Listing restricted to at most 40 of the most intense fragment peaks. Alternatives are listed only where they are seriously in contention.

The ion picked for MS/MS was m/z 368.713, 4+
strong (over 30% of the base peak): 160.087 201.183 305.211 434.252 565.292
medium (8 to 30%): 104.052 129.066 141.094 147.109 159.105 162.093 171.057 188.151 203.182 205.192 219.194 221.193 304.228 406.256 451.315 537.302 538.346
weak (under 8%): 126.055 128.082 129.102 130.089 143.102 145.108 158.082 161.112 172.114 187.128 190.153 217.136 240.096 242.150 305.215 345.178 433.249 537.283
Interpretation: (itraq8)-EMLQQSK(itraq8)
P(correct): 0.95
Elemental formula: C49[13C]14H110N16[15N]2O19S; Calculated monoisotopic mass: 1470.8326 Da; Explained intensity: 40%; Cleavages seen: 4 of 6; Stretches of unproven order: L3-Q5
Peak labels: 451.315 is y1 +K(itraq8), 538.346 is y2 +S, 434.252 is b1 +(itraq8)-E, 565.292 is b2 +M, 406.256 is a1, 537.302 is a2, 104.052 is Imm-M, 305.211 is tag ion

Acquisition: The sample is from Mus musculus. Cell pellets after 24 h inhibitor or DMSO treatment; tryptic digestion, iTRAQ 8-plex labelling, peptide fractionation, LC-MS/MS on TripleTOF 5600, quantification with ProteinPilot. Sample conditions: material: cultured fibroblast cells; time: 24 h treatment; medium: DMEM with 10% fetal bovine serum; mixed in run: normal NIH-3T3 and Ras-transformed NIH-3T3 cells treated with vehicle (DMSO), geldanamycin, PU-H71 or pochoxime A. Proteolytic enzyme: trypsin. Mass spectrometer used: TripleTOF 5600.